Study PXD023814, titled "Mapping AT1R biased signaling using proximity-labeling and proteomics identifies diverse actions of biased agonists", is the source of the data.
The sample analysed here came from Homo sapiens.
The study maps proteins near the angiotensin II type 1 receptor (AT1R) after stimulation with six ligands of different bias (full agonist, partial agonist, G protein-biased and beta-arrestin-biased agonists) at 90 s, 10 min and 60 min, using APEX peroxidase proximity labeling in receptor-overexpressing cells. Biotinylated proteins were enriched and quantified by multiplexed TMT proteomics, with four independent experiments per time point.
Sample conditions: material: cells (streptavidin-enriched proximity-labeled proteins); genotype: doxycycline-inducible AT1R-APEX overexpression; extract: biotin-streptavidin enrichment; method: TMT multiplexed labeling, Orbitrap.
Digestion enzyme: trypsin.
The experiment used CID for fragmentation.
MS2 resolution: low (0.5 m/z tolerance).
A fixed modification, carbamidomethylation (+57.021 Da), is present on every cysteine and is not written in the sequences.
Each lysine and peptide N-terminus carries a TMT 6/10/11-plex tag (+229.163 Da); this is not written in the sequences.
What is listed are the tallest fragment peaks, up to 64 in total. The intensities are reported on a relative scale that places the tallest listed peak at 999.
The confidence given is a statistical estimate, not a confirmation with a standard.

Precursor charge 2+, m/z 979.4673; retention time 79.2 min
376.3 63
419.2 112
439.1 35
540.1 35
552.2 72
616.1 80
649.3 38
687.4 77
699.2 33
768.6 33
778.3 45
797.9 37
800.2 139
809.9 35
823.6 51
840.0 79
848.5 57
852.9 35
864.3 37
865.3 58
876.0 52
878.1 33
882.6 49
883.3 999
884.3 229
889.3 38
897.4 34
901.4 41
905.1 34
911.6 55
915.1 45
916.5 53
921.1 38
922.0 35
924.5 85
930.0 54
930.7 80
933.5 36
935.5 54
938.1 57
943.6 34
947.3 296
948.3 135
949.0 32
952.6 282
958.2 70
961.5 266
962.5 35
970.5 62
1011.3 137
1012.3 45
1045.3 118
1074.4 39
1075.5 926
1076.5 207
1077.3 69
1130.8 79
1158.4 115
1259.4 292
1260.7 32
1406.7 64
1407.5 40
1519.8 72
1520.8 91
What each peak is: 439.1 (y4) | 552.2 (y5) | 699.2 (y6) | 883.3 (y8) | 1011.3 (y9) | 1158.4 (y10) | 616.1 (b3) | 800.2 (b5) | 947.3 (b6) | 1075.5 (b7) | 1259.4 (b9) | 1406.7 (b10) | 1519.8 (b11) | 865.3 (y8-H2O) | 970.5 (precursor-H2O++) | 884.3 (y8 isotope) | 948.3 (b6 isotope) | 1012.3 (y9 isotope) | 1076.5 (b7 isotope) | 1407.5 (b10 isotope)
Peptide: CPEALFQPSFLGM(+15.99)ES
Posterior probability: 99%
PTMs: oxidation on M13
Chemical formula: C84[13C]4H133N18[15N]O27S2
Calculated monoisotopic mass: 1956.9164 Da
Error: +1.8 ppm
Share of listed intensity explained: 59%
Bonds covered: 7 of 14
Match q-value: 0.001
Precursor neutral mass: 1956.920 Da
Residues the ladder does not order: C1-E3, A4-L5, P8-S9, G12-S15